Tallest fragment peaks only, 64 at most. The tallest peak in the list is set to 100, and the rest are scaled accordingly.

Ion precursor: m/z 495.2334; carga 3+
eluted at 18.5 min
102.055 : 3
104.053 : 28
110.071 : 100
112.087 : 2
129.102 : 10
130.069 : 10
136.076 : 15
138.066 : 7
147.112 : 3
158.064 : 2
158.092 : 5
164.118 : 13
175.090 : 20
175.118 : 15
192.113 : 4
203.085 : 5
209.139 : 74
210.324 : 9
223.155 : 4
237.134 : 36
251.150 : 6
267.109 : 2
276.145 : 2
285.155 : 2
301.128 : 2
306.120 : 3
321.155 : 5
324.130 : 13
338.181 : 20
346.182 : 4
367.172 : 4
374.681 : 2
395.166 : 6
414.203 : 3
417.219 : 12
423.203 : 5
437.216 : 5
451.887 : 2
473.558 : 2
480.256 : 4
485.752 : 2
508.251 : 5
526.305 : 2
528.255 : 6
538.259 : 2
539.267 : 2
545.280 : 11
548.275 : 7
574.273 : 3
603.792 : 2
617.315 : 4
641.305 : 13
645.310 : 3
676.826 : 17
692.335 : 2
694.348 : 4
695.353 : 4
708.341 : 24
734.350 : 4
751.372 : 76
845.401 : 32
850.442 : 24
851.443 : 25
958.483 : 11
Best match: MAGEHLHYQAGNR (confidence 99%)
Chemical formula: C62H94N22O19S | Calculated monoisotopic mass: 1482.6786 Da | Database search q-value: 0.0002 | Stretches of unproven order: G3-E4, G11-N12
Marked peaks:
102.06 Imm-E
104.05 Imm-M
110.07 Imm-H
112.09 Imm-R-NH3
136.08 Imm-Y
158.09 y1-NH3
175.09 a2
175.12 y1
203.09 b2
223.16 internal-HL-CO
251.15 internal-HL
267.11 internal-EH
301.13 internal-HY
306.12 internal-GEH-H2O
324.13 internal-GEH
346.18 y3
395.17 internal-AGEH
417.22 y4
423.20 y7 2+
437.22 internal-GEHL
528.26 y5-NH3
545.28 y5
548.28 y9 2+
603.79 y10-H2O 2+
641.31 y11 2+
676.83 y12 2+
708.34 y6
845.40 y7
958.48 y8
Probable co-eluting peptide: HVGGVAEYR, charge 2, m/z 494.25; its peaks: b2 237.13, y2 338.18, y4 538.26, y6 694.35, y7 751.37, y8 850.44

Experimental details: Protease: trypsin. Instrument of acquisition: Q Exactive HF.